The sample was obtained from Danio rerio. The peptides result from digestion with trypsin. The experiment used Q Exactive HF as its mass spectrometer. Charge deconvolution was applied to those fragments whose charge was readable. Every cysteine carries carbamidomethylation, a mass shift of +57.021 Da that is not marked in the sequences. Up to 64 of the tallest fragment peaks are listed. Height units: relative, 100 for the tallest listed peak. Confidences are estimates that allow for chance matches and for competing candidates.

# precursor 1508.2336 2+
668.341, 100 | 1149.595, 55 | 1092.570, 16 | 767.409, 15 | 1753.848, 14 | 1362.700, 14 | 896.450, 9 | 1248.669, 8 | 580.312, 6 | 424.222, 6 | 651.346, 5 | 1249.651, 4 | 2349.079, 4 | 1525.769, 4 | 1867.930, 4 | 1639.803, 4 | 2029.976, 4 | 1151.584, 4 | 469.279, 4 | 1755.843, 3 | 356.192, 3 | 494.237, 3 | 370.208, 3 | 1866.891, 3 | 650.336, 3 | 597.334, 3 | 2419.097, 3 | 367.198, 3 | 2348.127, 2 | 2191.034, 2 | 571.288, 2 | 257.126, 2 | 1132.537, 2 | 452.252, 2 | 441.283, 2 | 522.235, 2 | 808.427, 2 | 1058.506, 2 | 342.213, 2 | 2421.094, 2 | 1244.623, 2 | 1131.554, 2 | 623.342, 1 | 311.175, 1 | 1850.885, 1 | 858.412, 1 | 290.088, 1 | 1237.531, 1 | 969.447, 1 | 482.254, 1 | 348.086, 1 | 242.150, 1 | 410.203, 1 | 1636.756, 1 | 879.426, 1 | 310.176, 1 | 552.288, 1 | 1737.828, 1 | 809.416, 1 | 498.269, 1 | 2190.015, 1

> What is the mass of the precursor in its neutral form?
The value is 3014.453 Da, the product of (m/z − 1.00728) and 2.

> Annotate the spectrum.
310.176,y2
367.198,y3
424.222,y4
571.288,y5
668.341,y6
767.409,y7
896.450,y8
1092.570,y10
1149.595,y11
1248.669,y12
1362.700,y13
1525.769,y14
1639.803,y15
1753.848,y16
2029.976,y18
2190.015,y19
242.150,b3
356.192,b4
469.279,b5
597.334,b6
1866.891,b17
2348.127,b22
879.426,y8-NH3
452.252,b5-NH3
580.312,b6-NH3
651.346,b7-NH3
808.427,b9-H2O
809.416,b9-NH3
969.447,b10-NH3
1244.623,b12-H2O
1636.756,b15-NH3
441.283,a5
257.126,internal AAN
370.208,internal AANL
522.235,internal PFGGY
2191.034,y19 M+1

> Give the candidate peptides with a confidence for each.
1. VAANLQAGTCYINNYNVGPVEVPFGGYK (prob. 99%)

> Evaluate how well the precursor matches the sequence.
Theory gives m/z 1508.2371; the error is then -2.3 ppm.

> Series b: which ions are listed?
b3, b4, b5, b6, b17 and b22.

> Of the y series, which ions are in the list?
y2, y3, y4, y5, y6, y7, y8, y10, y11, y12, y13, y14, y15, y16, y18 and y19.